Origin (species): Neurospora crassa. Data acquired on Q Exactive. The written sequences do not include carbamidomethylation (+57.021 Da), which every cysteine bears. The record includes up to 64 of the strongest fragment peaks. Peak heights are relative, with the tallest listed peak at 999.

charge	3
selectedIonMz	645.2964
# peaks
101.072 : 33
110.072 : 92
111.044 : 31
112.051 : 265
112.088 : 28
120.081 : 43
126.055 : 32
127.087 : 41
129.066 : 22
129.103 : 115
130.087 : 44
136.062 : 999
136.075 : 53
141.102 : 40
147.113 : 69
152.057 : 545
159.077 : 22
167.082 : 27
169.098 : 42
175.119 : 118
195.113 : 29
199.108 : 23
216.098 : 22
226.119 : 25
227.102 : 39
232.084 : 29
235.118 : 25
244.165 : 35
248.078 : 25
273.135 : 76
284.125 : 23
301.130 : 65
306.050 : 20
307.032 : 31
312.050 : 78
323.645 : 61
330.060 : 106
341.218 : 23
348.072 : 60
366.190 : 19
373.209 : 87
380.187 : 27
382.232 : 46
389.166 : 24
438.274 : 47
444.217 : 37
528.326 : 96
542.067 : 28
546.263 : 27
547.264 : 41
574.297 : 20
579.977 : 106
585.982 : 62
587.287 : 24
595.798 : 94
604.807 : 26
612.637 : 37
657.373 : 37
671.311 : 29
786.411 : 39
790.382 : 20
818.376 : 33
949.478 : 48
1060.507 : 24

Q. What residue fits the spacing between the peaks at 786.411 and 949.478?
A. With a residue mass of 163.063, tyrosine (Y) matches the gap of 163.067.

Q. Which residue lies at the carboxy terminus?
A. Arginine, i.e. R.

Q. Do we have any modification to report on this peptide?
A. Yes, the following: phosphorylation on S3 and phosphorylation on S5.

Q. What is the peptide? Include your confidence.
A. RRS[Phospho]PS[Phospho]IQYEEPAGKR (secure)

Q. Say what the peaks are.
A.
  101.072 imm(Q)
  112.088 imm(R-NH3)
  136.075 imm(Y)
  175.119 y1
  323.645 b5-H3PO4^2
  380.187 b6-H3PO4^2
  382.232 b3-H3PO4
  444.217 b7-H3PO4^2
  528.326 y5
  612.637 prec-H3PO4^3
  657.373 y6
  786.411 y7
  949.478 y8
  1060.507 y9-NH3

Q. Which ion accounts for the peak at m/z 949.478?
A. The identity of the m/z 949.478 peak is y8: the last 8 residues (YEEPAGKR), charge 1+.

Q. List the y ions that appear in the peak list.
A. y1, y5, y6, y7 and y8.

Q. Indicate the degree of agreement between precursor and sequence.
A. m/z calculated: 645.2942. Resulting error: +3.4 ppm.